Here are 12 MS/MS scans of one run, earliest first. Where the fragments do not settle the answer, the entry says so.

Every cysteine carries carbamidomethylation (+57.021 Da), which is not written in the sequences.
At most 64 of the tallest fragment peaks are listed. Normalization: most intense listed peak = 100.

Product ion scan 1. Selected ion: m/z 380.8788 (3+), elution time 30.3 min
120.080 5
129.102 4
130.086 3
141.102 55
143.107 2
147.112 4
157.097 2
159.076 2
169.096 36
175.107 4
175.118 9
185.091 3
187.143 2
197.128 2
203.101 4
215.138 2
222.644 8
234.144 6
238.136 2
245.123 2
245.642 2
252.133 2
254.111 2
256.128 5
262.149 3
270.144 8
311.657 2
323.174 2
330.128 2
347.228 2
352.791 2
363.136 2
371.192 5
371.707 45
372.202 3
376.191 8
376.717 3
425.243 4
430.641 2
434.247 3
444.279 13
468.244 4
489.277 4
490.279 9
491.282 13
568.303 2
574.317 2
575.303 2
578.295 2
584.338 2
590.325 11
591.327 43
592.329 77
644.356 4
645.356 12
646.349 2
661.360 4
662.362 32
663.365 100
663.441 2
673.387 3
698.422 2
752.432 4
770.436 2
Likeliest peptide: TTAPPAGTPLSK
Match confidence: 90%
PTMs: none; Chemical formula: C50H85N13O17; Monoisotopic mass: 1139.6186 Da; Organism: Nitrososphaera viennensis; Residues whose order the peaks leave open: A6-T8
Peak assignments:
* 444.28 = y4
* 222.64 = y4^2
* 234.14 = y2
* 371.19 = b4
* 256.13 = b3-H2O
* 425.24 = y9-H2O^2
* 752.43 = y8-H2O
* 468.24 = b5
* 203.10 = b2
* 175.11 = a2
* 129.10 = y1-H2O
* 147.11 = y1
* 130.09 = y1-NH3
* 185.09 = b2-H2O
* 376.72 = y8-H2O^2
* 673.39 = y7
* 434.25 = y9^2
* 347.23 = y3
* 584.34 = y6-H2O
* 578.30 = b7-H2O
* 770.44 = y8

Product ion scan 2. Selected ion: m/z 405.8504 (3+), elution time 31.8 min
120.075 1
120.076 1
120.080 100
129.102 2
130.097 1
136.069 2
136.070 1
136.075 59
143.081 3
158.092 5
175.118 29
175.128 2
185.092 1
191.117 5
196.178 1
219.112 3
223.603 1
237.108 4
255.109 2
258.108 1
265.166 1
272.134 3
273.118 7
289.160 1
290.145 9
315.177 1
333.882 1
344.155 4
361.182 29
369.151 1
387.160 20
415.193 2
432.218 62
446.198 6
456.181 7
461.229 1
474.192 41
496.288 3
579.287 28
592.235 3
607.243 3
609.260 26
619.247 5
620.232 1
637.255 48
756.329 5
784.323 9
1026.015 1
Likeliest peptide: RDDSYFAADR
Match confidence: 99%
PTMs: none; Chemical formula: C51H74N16O19; Monoisotopic mass: 1214.5316 Da; Organism: Nitrososphaera viennensis; Residues whose order the peaks leave open: R1-D2
Peak assignments:
* 120.08 = Imm-F
* 432.22 = y4
* 136.08 = Imm-Y
* 637.26 = b5
* 474.19 = b4
* 175.12 = y1
* 361.18 = y3
* 579.29 = y5
* 609.26 = a5
* 387.16 = b3
* 784.32 = b6
* 290.15 = y2
* 456.18 = b4-H2O
* 273.12 = y2-NH3
* 446.20 = a4
* 756.33 = a6
* 158.09 = y1-NH3
* 619.25 = b5-H2O
* 191.12 = int(FA-CO)
* 344.16 = y3-NH3
* 219.11 = int(FA)
* 143.08 = int(AA)
* 272.13 = b2
* 255.11 = b2-NH3
* 415.19 = y7^2
* 258.11 = int(AAD)
* 369.15 = b3-H2O
* 620.23 = b5-NH3

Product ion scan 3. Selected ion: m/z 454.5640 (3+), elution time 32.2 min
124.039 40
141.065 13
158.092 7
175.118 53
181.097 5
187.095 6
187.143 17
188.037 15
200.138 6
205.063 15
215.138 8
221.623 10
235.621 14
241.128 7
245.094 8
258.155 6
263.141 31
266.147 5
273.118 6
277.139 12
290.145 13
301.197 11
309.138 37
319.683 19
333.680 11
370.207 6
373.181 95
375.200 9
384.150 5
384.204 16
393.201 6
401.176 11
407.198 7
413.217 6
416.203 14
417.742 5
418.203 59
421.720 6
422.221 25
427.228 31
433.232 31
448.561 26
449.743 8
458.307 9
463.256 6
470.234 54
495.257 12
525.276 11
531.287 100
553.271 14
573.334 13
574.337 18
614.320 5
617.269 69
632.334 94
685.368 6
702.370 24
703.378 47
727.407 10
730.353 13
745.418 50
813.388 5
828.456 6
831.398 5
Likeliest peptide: TRDPM[+15.9949]LTLQDR
Match confidence: 99%
PTMs: oxidation on M5; Chemical formula: C55H96N18O20S; Monoisotopic mass: 1360.6769 Da; Organism: Nitrososphaera viennensis; Residues whose order the peaks leave open: T1-R2
Peak assignments:
* 531.29 = y4
* 373.18 = b3
* 632.33 = y5
* 617.27 = b5
* 418.20 = y3
* 470.23 = b4
* 175.12 = y1
* 745.42 = y6
* 309.14 = b5^2
* 433.23 = prec-CH4SO^3
* 448.56 = prec-H2O^3
* 187.14 = int(LT-CO)
* 553.27 = b5-CH4SO
* 235.62 = b4^2
* 416.20 = b7^2
* 730.35 = b6
* 290.15 = y2
* 495.26 = y8^2
* 401.18 = y3-NH3
* 727.41 = y6-H2O
* 245.09 = int(PM[+15.9949])
* 215.14 = int(LT)
* 407.20 = b7-H2O^2
* 158.09 = y1-NH3
* 241.13 = b2-NH3
* 828.46 = y7-CH4SO
* 463.26 = y8-CH4SO^2
* 187.10 = b3^2
* 258.16 = b2
* 273.12 = y2-NH3
* 831.40 = b7
* 813.39 = b7-H2O
* 614.32 = y5-H2O
* 266.15 = y4^2

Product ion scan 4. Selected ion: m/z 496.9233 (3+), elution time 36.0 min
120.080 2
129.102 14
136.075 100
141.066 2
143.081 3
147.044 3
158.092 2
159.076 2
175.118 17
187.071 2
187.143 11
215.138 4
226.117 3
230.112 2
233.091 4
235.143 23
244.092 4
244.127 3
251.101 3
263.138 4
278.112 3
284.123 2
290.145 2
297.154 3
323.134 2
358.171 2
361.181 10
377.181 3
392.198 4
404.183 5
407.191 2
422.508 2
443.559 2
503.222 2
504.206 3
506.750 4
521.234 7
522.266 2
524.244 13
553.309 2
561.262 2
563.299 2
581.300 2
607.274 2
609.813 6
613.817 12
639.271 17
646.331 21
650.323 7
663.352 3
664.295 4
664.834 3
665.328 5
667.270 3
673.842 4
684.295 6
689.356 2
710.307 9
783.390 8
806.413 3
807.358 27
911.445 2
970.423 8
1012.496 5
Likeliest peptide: YVTITQHPTCIR
Match confidence: 99%
PTMs: only the fixed ones; Chemical formula: C65H105N19O19S; Monoisotopic mass: 1487.7555 Da; Organism: Nitrososphaera viennensis; Residues whose order the peaks leave open: T3-I4, P8-I11
Peak assignments:
* 136.08 = Imm-Y
* 235.14 = a2
* 646.33 = y5
* 175.12 = y1
* 613.82 = y10^2
* 187.14 = int(TI-CO)
* 783.39 = y6
* 1012.50 = y8
* 263.14 = b2
* 392.20 = y6^2
* 215.14 = int(TI)
* 506.75 = y8^2
* 663.35 = y11^2
* 158.09 = y1-NH3
* 911.45 = y7
* 230.11 = int(TQ)
Probably mixed in: YNDKYPADYADR [z=3] - b2 278.11, y2 290.15, y3 361.18, b4 521.23, y4 524.24, y5 639.27, b5 684.30, y6 710.31, y7 807.36, y8 970.42

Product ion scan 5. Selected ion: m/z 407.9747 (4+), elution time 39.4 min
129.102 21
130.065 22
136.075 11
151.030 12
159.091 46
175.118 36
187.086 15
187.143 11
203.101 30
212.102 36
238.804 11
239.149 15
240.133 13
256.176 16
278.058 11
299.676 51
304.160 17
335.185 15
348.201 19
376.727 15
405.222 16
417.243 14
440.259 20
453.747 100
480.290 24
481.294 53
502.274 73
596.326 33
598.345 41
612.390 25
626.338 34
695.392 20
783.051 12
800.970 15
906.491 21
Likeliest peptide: VRPSWPPNVHANVR
Match confidence: 99%
PTMs: none; Chemical formula: C73H113N25O18; Monoisotopic mass: 1627.8695 Da; Organism: Nitrososphaera viennensis; Residues whose order the peaks leave open: V1-R2, P3-S4, H10-V13
Peak assignments:
* 453.75 = y8^2
* 502.27 = y9^2
* 159.09 = Imm-W
* 598.35 = a5
* 212.10 = int(PN)
* 175.12 = y1
* 626.34 = b5
* 596.33 = y5
* 906.49 = y8
* 440.26 = b4
* 695.39 = y6
* 348.20 = y6^2
* 405.22 = y7^2
* 256.18 = b2
* 335.19 = y9^3
* 239.15 = b2-NH3

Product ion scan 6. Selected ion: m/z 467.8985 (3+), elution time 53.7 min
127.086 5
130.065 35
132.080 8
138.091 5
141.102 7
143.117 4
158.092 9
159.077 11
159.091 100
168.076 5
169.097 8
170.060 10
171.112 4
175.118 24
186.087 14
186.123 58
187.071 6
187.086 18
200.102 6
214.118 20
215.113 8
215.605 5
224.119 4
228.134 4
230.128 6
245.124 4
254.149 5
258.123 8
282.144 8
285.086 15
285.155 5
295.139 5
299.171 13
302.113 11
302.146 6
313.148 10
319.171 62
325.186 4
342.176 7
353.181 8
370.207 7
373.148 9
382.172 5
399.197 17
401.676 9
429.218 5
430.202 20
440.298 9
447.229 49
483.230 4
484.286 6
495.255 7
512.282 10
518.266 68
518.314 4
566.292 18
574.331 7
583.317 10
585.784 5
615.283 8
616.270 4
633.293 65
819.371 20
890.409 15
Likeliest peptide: NVQGLAWDAQGSR
Match confidence: 99%
PTMs: none; Chemical formula: C59H92N20O20; Monoisotopic mass: 1400.6797 Da; Organism: Nitrososphaera viennensis; Residues whose order the peaks leave open: N1-V2, G11-S12
Peak assignments:
* 159.09 = Imm-W
* 518.27 = y5
* 633.29 = y6
* 319.17 = y3
* 186.12 = a2
* 447.23 = y4
* 175.12 = y1
* 214.12 = b2
* 430.20 = y4-NH3
* 819.37 = y7
* 566.29 = b6-NH3
* 399.20 = b4
* 890.41 = y8
* 186.09 = int(QG)
* 299.17 = int(QGL)
* 302.11 = int(WD)
* 159.08 = int(DA-CO)
* 512.28 = b5
* 583.32 = b6
* 158.09 = y1-NH3
* 373.15 = int(AWD)
* 401.68 = y7-NH3^2
* 215.11 = y4-H2O^2
* 258.12 = int(AW)
* 615.28 = y6-H2O
* 370.21 = int(QGLA)
* 342.18 = b3
* 495.26 = b5-NH3
* 187.07 = int(DA)
* 200.10 = int(AQ)
* 302.15 = y3-NH3
* 230.13 = int(AW-CO)
* 484.29 = a5
* 285.16 = int(VQG)
* 215.61 = y4-NH3^2
* 429.22 = y4-H2O
* 585.78 = y11-H2O^2
* 382.17 = b4-NH3
* 171.11 = int(GL)
* 228.13 = int(VQ)
* 224.12 = y4^2
* 245.12 = y2-NH3
* 143.12 = int(GL-CO)
* 616.27 = y6-NH3

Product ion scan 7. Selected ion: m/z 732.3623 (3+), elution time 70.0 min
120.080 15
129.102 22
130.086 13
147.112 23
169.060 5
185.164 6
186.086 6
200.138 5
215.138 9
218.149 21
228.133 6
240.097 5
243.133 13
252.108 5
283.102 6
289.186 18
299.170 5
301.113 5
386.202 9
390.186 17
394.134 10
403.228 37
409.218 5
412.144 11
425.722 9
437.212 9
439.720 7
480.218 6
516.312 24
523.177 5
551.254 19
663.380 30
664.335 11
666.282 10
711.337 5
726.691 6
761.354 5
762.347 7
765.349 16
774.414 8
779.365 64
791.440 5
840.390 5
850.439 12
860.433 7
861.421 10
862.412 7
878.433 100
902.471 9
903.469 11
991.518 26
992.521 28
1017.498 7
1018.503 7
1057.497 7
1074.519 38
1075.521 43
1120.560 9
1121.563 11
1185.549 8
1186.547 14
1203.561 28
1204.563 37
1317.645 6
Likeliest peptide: GLDGIFGRAMDAIEM[+15.9949]LVENK
Match confidence: 60%
Alternatives: something unlisted (prob. 40%)
Peak assignments:
* 878.43 = y7
* 1204.56 = b12
* 992.52 = y8 iso1
* 991.52 = y8
* 147.11 = y1
* 129.10 = y1-H2O
* 120.08 = Imm-F
* 1186.55 = b12-H2O
* 130.09 = y1-NH3
* 861.42 = y15-H2O^2
* 439.72 = y7^2
* 1018.50 = b10
* 860.43 = y7-H2O
* 1317.65 = b13
* 726.69 = prec-NH3^3

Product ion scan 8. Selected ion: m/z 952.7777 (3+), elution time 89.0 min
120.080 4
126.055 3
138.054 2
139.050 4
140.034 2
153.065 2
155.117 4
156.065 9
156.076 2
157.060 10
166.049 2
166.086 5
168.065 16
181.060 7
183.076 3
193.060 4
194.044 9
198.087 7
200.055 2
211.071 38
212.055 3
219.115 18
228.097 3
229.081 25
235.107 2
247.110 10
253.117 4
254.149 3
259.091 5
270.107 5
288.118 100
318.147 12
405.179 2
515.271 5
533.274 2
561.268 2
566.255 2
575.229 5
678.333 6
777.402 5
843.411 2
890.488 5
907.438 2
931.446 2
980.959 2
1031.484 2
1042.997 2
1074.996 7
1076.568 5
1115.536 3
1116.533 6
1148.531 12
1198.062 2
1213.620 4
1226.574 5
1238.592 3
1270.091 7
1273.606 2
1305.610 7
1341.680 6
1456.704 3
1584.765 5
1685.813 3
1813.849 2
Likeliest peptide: M[+15.9949]VASGVFSTM[+15.9949]QTGADGAHWLVYGPWR
Match confidence: 99%
PTMs: oxidation on M1 and oxidation on M10; Chemical formula: C128H186N34O37S2; Monoisotopic mass: 2855.3160 Da; Organism: Nitrososphaera viennensis; Residues whose order the peaks leave open: M1-V2, G13-A14, G16-A17, G23-R26
Peak assignments:
* 219.12 = a2
* 1148.53 = y20^2
* 318.15 = b3
* 247.11 = b2
* 1270.09 = y23^2
* 1305.61 = y24^2
* 1075.00 = y19^2
* 1116.53 = y20-CH4SO^2
* 1341.68 = y11
* 678.33 = y5
* 1076.57 = y8
* 1226.57 = y22^2
* 515.27 = y4
* 1584.77 = y14
* 890.49 = y7
* 777.40 = y6
* 120.08 = Imm-F
* 1213.62 = y9
* 1685.81 = y15
* 1456.70 = y12
* 254.15 = b3-CH4SO
* 533.27 = a6
* 1031.48 = y18^2
* 1043.00 = y19-CH4SO^2
* 561.27 = b6
* 1273.61 = y24-CH4SO^2
* 980.96 = y17^2
* 1198.06 = y21^2
* 405.18 = b4
* 907.44 = y16^2
* 931.45 = prec-CH4SO^3
* 843.41 = y15^2

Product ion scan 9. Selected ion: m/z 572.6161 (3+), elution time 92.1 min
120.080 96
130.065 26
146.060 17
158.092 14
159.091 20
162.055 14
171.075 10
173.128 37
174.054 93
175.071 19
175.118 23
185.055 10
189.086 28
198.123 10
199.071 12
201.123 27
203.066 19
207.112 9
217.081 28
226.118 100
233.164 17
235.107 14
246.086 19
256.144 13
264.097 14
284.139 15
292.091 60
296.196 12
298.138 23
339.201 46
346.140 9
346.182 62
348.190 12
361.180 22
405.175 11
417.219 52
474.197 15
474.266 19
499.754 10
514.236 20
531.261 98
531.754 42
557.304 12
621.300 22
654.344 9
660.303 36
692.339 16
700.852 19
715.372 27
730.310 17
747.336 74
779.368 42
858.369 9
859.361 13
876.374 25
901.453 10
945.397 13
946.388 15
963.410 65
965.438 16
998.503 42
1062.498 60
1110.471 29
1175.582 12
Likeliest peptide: DSLPQLPWSAM[+15.9949]LGER
Match confidence: 99%
PTMs: oxidation on M11; Chemical formula: C75H118N20O24S; Monoisotopic mass: 1714.8349 Da; Organism: Nitrososphaera viennensis; Residues whose order the peaks leave open: D1-S2, P4-Q5, G13-E14
Peak assignments:
* 1062.50 = y9
* 339.20 = int(LPQ)
* 998.50 = y9-CH4SO
* 531.75 = y9^2
* 779.37 = y7
* 715.37 = y7-CH4SO
* 175.12 = y1
* 298.14 = b3-H2O
* 621.30 = y5
* 361.18 = y3
* 159.09 = Imm-W
* 175.07 = a2
* 203.07 = b2
* 700.85 = y12^2
* 474.27 = y4
* 965.44 = y8
* 692.34 = y6
* 158.09 = y1-NH3
* 557.30 = y5-CH4SO
* 1175.58 = y10
* 185.06 = b2-H2O
* 499.75 = y9-CH4SO^2
* 901.45 = y8-CH4SO
* 654.34 = b6

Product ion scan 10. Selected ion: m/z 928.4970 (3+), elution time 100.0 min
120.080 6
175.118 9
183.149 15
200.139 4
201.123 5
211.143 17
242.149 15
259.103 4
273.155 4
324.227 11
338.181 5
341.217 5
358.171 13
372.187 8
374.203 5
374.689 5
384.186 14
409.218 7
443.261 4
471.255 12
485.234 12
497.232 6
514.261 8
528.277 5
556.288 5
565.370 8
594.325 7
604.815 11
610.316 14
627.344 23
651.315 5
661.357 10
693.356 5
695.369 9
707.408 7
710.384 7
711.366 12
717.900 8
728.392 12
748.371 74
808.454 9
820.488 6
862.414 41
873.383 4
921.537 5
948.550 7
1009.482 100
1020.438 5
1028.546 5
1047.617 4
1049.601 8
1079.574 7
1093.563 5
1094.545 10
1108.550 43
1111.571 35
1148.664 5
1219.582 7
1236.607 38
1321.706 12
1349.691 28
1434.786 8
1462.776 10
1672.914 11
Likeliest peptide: ISGNVGVTPTGQPLILQVFNPNGAAYR
Match confidence: 99%
PTMs: none; Chemical formula: C125H199N35O37; Monoisotopic mass: 2782.4766 Da; Organism: Nitrososphaera viennensis; Residues whose order the peaks leave open: I1-S2, G3-N4, P9-Q12, P13-L14, N22-A24
Peak assignments:
* 1009.48 = y9
* 748.37 = y7
* 1108.55 = y10
* 862.41 = y8
* 1236.61 = y11
* 1111.57 = b12
* 1349.69 = y12
* 627.34 = b7
* 211.14 = int(PL)
* 242.15 = int(LQ)
* 183.15 = int(PL-CO)
* 384.19 = int(PTGQ)
* 610.32 = b7-NH3
* 358.17 = int(SGNV)
* 1321.71 = b14
* 711.37 = b8-NH3
* 728.39 = b8
* 471.26 = b5
* 324.23 = int(PLI)
* 1672.91 = y15
* 1094.55 = b12-NH3
* 1462.78 = y13
* 175.12 = y1
* 1434.79 = b15
* 372.19 = b4
* 565.37 = int(PLILQ)
* 710.38 = b8-H2O
* 1219.58 = y11-NH3
* 409.22 = y3
* 594.33 = int(PTGQPL)
* 120.08 = Imm-F
* 1028.55 = y19^2
* 1093.56 = b12-H2O
* 338.18 = y2
* 374.69 = y7^2
* 528.28 = b6
* 651.32 = y6
* 341.22 = int(LQV)
* 201.12 = b2
* 259.10 = int(SGN)
* 443.26 = a5

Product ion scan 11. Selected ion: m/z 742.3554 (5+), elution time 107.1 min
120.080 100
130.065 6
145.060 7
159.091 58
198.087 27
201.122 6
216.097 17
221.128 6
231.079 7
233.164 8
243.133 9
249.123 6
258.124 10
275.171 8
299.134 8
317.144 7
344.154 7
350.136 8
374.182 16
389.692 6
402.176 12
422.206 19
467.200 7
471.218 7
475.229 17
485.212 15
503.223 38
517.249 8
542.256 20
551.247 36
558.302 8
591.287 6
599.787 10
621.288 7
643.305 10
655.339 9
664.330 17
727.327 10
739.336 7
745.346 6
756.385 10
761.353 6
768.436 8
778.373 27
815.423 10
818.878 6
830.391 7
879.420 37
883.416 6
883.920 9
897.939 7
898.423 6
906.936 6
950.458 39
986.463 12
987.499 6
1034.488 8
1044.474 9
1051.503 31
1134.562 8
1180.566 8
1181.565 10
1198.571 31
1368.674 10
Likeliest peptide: GSAWTPTTGNAITM[+15.9949]TFIETGANTGIFTATNIEM[+15.9949]QK
Match confidence: 90%
PTMs: oxidation on M14 and oxidation on M33; Chemical formula: C160H251N41O56S2; Monoisotopic mass: 3706.7495 Da; Organism: Nitrososphaera viennensis; Residues whose order the peaks leave open: G1-S2, P6-A11, I12-E18, T19-T23, G24-I25, Q34-K35
Peak assignments:
* 120.08 = Imm-F
* 159.09 = Imm-W
* 950.46 = y8
* 503.22 = b5
* 879.42 = y7
* 551.25 = y4
* 1198.57 = y10
* 1051.50 = y9
* 778.37 = y6
* 198.09 = b3-H2O
* 542.26 = int(PTTGNA)
* 422.21 = y3
* 664.33 = y5
* 216.10 = b3
* 475.23 = a5
* 374.18 = a4
* 485.21 = b5-H2O
* 402.18 = b4
* 599.79 = y10^2
* 258.12 = int(AW)
* 1181.57 = y10-H2O iso1
* 1368.67 = y12
* 815.42 = y7-CH4SO
* 243.13 = int(IE)
* 1044.47 = b11
* 517.25 = y9-H2O^2
* 1180.57 = y10-H2O
* 350.14 = int(TM[+15.9949]T)
* 275.17 = y2
* 897.94 = y17-H2O^2
* 344.15 = int(TGNA)
* 471.22 = int(PTTGN)
* 145.06 = b2
* 221.13 = int(TF-CO)
* 389.69 = y6^2
* 898.42 = y17-NH3^2
* 906.94 = y17^2
* 761.35 = y6-NH3
* 249.12 = int(TF)

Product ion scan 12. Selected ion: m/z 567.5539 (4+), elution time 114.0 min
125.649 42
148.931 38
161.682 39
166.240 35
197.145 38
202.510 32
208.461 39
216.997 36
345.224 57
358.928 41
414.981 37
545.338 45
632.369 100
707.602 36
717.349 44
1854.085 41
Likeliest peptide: QFLTEIYRDDVAALSSILGR
Match confidence: 60%
Alternatives: something unlisted (prob. 40%)
Peak assignments:
* 632.37 = y6
* 345.22 = y3
* 545.34 = y5
* 717.35 = b12-H2O^2

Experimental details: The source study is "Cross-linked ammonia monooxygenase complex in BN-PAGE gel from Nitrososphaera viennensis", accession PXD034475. Source species: Nitrososphaera viennensis EN76. Proteolysis was carried out with trypsin. Mass spectrometer: Q Exactive HF. Fragmentation method: HCD.